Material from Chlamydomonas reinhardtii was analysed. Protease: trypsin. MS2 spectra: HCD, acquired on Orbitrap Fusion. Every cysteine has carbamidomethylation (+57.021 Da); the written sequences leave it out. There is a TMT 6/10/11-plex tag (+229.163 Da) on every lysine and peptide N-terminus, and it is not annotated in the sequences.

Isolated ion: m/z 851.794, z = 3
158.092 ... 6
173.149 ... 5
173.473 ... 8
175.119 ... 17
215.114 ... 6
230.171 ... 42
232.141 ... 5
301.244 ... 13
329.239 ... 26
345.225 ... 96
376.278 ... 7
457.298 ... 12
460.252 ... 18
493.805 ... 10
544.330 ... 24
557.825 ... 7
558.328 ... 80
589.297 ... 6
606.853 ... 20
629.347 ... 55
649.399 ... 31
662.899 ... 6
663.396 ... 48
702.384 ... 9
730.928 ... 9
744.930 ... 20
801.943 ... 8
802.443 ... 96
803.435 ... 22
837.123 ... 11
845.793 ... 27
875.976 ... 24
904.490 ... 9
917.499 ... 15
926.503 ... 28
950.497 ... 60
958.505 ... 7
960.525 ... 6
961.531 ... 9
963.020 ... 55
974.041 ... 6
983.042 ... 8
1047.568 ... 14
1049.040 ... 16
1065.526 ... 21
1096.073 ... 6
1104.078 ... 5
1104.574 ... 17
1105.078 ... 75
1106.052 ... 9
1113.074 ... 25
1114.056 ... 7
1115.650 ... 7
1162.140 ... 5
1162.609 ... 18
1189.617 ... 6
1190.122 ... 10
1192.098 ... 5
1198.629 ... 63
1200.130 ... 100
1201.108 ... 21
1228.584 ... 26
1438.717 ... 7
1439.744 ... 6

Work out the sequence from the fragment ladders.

With a charge of 3+, the precursor at m/z 851.794 amounts to 2552.360 Da as a neutral molecule.

y series read C-terminus first; origin at water plus a proton (19.018):
y1 175.119: +156.101 = R
y2 232.141: +57.022 = G
y3 345.225: +113.084 = L/I
y4 460.252: +115.027 = D
y5 589.297: +129.045 = E
y6 702.384: +113.087 = L/I
y7 803.435: +101.051 = T
y8 950.497: +147.062 = F
y9 1065.526: +115.029 = D
y10 1228.584: +163.058 = Y
y12 1438.717: +210.133 = possibly L/I + P (order not shown)
Final y -> MH+: 1114.65 = an unread stretch

b fragments, read from the N-terminus, starting with one proton (1.007):
b1 329.239: +328.232 = V with the terminal +229.16
b2 457.298: +128.059 = Q
b4 629.347: +172.049 = possibly D + G (order not shown)
b6 1115.650: +486.303 = possibly E + K(+229.16) (order not shown)

Reading, N- to C-terminus: VQ[172.049][486.303][210.133]YDFTLEDLGR (unresolved stretches are given as masses). Read L as L or I.

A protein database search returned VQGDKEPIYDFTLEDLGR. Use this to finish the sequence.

172.049 Da is GD, whose residues add up to 172.048.
486.303 Da is K[TMT6plex]E, whose residues add up to 486.300.
210.133 Da is PI, whose residues add up to 210.137.
The whole peptide comes to 2552.353 Da, against 2552.360 measured.

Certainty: 99%
Fragment annotation: 158.092 (y1-NH3+), 175.119 (y1+), 215.114 (y2-NH3+), 230.171 (intact tag), 232.141 (y2+), 301.244 (a1+), 329.239 (b1+), 345.225 (y3+), 457.298 (b2+), 460.252 (y4+), 493.805 (b5++), 558.328 (b6++), 589.297 (y5+), 606.853 (b7++), 629.347 (b4+), 663.396 (b8++), 702.384 (y6+), 744.930 (b9++), 802.443 (b10++), 803.435 (y7+), 845.793 (precursor-H2O+++), 875.976 (b11++), 917.499 (b12-H2O++), 926.503 (b12++), 950.497 (y8+), 963.020 (y14++), 974.041 (b13-H2O++), 983.042 (b13++), 1047.568 (b14++), 1049.040 (y16++), 1065.526 (y9+), 1096.073 (b15-H2O++), 1104.078 (y17-H2O++), 1105.078 (b15++), 1113.074 (y17++), 1115.650 (b6+), 1190.122 (b17++), 1228.584 (y10+), 1438.717 (y12+)